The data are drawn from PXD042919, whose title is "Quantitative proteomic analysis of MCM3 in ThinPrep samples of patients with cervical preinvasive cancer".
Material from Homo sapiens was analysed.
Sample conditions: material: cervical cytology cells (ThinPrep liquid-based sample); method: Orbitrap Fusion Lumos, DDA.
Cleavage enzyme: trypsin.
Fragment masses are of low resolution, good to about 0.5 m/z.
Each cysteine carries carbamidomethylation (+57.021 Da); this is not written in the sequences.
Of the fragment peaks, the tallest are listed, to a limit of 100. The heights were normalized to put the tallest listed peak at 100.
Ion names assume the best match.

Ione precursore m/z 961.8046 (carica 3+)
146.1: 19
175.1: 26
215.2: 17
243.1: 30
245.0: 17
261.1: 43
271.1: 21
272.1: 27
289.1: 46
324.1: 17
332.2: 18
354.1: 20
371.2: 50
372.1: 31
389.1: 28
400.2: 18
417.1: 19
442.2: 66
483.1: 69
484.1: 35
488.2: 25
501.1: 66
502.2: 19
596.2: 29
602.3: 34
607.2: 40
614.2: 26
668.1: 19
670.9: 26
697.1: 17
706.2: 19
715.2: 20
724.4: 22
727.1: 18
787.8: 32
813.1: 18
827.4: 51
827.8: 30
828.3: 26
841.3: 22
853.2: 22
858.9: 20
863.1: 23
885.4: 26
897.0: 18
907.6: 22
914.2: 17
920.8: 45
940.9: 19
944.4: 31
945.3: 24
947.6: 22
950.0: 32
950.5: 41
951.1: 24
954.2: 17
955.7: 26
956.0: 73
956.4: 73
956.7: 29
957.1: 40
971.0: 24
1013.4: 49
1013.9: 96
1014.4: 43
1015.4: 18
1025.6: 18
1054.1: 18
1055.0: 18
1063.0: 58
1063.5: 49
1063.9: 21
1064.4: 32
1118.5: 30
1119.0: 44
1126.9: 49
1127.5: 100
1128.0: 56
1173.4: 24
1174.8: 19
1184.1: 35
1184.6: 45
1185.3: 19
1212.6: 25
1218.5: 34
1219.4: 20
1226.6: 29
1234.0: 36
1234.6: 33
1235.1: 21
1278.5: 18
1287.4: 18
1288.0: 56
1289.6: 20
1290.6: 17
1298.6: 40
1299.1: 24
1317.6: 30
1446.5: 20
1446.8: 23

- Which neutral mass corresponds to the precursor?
  The value is 2882.392 Da, the product of (m/z − 1.00728) and 3.

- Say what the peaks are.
  y21^2 (1127.5); y19^2 (1013.9); prec-H2O^3 (956.0); y4 (442.2); y20^2 (1063.0); y15^2 (827.4); y3 (371.2); b2 (289.1); y17^2 (920.8); a2 (261.1); y24^2 (1298.6); y23^2 (1234.0); y22^2 (1184.1); a3 (389.1); b2-NH3 (272.1); y16^2 (885.4); y17^3 or b5-NH3 (614.2); b11-H2O or b22-H2O^2 (1212.6); b7-NH3 (841.3); b2-H2O (271.1); b3 (417.1); b3-NH3 or y7^2 (400.2)

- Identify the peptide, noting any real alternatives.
  1. QCQTLQVSVADAEQRGENALKDAHSK (confidence 0.99)

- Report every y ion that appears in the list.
  y3, y4, y15, y16, y17, y19, y20, y21, y22, y23 and y24.

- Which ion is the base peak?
  The annotation at m/z 1127.5 is y21^2, which stands for the last 21 residues (QVSVADAEQRGENALKDAHSK), charge 2+.